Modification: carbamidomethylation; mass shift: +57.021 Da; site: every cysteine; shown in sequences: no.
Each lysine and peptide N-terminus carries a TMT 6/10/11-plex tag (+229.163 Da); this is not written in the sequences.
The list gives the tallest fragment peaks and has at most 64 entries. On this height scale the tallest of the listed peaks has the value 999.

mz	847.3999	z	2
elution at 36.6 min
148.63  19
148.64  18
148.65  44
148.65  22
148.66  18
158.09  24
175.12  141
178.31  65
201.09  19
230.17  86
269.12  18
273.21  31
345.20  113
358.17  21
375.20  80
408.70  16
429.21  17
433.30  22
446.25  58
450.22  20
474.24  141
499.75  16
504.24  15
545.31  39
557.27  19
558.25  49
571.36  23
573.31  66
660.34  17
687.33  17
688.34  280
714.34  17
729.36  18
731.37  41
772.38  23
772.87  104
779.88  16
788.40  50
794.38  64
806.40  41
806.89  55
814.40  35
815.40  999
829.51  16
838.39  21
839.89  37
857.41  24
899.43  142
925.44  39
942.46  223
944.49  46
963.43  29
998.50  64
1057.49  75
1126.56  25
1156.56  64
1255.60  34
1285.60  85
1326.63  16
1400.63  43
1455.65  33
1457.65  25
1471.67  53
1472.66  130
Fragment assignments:
815.40: p-64^2+
688.34: b4
942.46: y8-64
899.43: b6-64
175.12: y1
474.24: b2
345.20: b1
230.17: cleaved tag
1285.60: y11-64
375.20: y3
1057.49: y9-64
573.31: b3
1156.56: y10-64
998.50: b7-64
446.25: a2
731.37: y6
545.31: a3
814.40: y7-64
1255.60: b9-64
963.43: b6
1126.56: b8-64
158.09: y1-17
358.17: y3-17
838.39: p-18^2+
714.34: y6-17
660.34: a4
1326.63: b10-64
504.24: y4
Suggested sequence: DEVDQM[Oxidation]VQEAER, probability 0.99
Mods: oxidation on M6
Elemental formula: C65[13C]4H113N18[15N]O28S
Monoisotopic mass: 1692.7828 Da
Precursor mass error: +1.5 ppm
Matched intensity: 70%
Bonds covered: 8 of 11
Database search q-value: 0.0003
Neutral mass: 1692.785 Da

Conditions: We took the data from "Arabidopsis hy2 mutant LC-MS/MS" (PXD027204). The sample was sourced from Arabidopsis thaliana. Conditions of this sample: strain: Col-4; material: seedlings; genotype: wild type; medium: half-strength Murashige and Skoog, 1% sucrose, agar; fraction: 5. The digestion used trypsin. Instrument and fragmentation method: Orbitrap Fusion Lumos, HCD.